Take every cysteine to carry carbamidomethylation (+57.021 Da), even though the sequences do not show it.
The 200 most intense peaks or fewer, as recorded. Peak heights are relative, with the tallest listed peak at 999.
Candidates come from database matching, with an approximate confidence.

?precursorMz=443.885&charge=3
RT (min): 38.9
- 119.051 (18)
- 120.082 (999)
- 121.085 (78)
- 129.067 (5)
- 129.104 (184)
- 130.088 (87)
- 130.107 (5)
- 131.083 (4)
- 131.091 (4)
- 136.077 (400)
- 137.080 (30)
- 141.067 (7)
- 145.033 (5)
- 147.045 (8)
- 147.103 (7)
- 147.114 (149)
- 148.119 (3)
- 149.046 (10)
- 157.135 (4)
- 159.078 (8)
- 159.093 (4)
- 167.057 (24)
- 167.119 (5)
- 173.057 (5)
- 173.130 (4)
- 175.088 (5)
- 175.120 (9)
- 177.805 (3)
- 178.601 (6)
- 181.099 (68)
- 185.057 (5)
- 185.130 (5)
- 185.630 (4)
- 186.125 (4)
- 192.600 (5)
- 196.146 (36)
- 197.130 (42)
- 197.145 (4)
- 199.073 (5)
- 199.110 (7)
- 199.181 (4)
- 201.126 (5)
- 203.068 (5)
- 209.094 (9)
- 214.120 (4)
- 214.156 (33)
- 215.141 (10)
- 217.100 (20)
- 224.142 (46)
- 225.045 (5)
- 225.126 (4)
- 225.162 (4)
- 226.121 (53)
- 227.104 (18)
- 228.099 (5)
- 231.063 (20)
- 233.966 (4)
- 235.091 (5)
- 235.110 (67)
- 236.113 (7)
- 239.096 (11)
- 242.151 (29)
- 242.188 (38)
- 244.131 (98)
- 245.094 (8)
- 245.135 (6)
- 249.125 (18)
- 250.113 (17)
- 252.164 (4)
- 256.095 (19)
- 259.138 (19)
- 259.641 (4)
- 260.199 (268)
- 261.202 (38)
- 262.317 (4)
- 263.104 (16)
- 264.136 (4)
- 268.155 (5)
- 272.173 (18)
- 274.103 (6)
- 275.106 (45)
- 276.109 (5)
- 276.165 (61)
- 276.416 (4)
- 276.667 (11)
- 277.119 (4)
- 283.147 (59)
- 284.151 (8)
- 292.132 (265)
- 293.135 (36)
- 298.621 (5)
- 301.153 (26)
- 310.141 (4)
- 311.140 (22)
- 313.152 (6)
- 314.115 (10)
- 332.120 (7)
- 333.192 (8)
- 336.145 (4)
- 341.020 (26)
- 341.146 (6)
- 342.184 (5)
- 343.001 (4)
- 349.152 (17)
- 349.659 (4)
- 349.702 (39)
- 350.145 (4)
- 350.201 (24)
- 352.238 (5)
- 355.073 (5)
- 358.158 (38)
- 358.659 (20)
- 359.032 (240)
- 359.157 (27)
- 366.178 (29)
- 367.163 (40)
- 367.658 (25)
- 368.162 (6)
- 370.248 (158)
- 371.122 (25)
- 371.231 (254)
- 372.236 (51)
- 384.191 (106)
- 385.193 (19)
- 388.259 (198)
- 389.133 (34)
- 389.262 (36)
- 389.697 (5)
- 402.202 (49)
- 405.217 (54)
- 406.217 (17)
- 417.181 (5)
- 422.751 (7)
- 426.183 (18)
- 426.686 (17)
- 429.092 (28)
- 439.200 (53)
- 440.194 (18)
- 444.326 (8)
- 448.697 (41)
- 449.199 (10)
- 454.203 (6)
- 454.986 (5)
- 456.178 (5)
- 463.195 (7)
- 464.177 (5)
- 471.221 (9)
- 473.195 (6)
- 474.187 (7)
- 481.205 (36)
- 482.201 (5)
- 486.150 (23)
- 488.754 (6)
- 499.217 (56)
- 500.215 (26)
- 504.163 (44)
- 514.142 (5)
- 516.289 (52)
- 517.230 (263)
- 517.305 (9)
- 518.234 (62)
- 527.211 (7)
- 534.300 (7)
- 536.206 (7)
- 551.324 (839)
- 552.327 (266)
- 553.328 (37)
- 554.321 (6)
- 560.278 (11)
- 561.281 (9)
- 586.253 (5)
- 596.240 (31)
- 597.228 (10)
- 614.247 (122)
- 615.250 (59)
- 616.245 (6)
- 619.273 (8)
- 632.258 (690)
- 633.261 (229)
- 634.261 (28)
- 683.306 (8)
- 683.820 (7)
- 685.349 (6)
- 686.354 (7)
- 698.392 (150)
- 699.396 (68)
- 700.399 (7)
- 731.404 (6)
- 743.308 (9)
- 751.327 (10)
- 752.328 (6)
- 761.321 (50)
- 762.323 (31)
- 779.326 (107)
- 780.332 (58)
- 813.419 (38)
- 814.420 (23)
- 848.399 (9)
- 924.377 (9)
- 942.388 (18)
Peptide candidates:
- KDGTDDFYQLK, probability 0.99
Modified residues: none | Protein's organism: Homo sapiens | Order not fixed by the main ion series: K1-D2
Ions assigned: 120.082 imm. F; 121.085 imm. F+i; 129.104 y1-H2O; 130.088 y1-NH3; 130.107 y1-H2O+i; 131.083 int(GT-CO); 131.091 y1-NH3+i; 136.077 imm. Y; 137.080 imm. Y+i; 141.067 int(GT-H2O); 147.114 y1; 148.119 y1+i; 159.078 int(GT); 173.057 int(DG); 192.600 b4-H2O^2; 203.068 int(DD-CO); 214.156 int(QL-CO); 226.121 b2-H2O; 227.104 b2-NH3; 231.063 int(DD); 235.110 int(DF-CO); 236.113 int(DF-CO)+i; 242.151 int(QL); 242.188 y2-H2O; 244.131 b2; 245.135 b2+i; 250.113 b5-H2O^2; 260.199 y2; 261.202 y2+i; 263.104 int(DF); 264.136 int(YQ-CO); 276.165 y4^2; 276.667 y4^2+i; 283.147 int(FY-CO); 284.151 int(FY-CO)+i; 292.132 int(YQ); 293.135 int(YQ)+i; 301.153 b3; 311.140 int(FY); 349.702 y5^2; 350.201 y5^2+i; 370.248 y3-H2O; 371.231 y3-NH3; 372.236 y3-NH3+i; 384.191 b4-H2O; 385.193 b4-H2O+i; 388.259 y3; 389.133 int(DGTD); 389.262 y3+i; 402.202 b4; 405.217 int(YQL); 406.217 int(YQL)+i; 439.200 int(FYQ); 499.217 b5-H2O; 517.230 b5; 518.234 b5+i; 527.211 b9-NH3^2; 534.300 y4-NH3; 551.324 y4; 552.327 y4+i; 553.328 y4+2i; 614.247 b6-H2O; 615.250 b6-H2O+i; 632.258 b6; 633.261 b6+i; 634.261 b6+2i; 698.392 y5; 699.396 y5+i; 700.399 y5+2i; 751.327 a7; 752.328 a7+i; 761.321 b7-H2O; 762.323 b7-H2O+i; 779.326 b7; 780.332 b7+i; 813.419 y6; 814.420 y6+i; 924.377 b8-H2O; 942.388 b8

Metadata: Source organism: Homo sapiens. Digest: trypsin. Method used for fragmentation: HCD.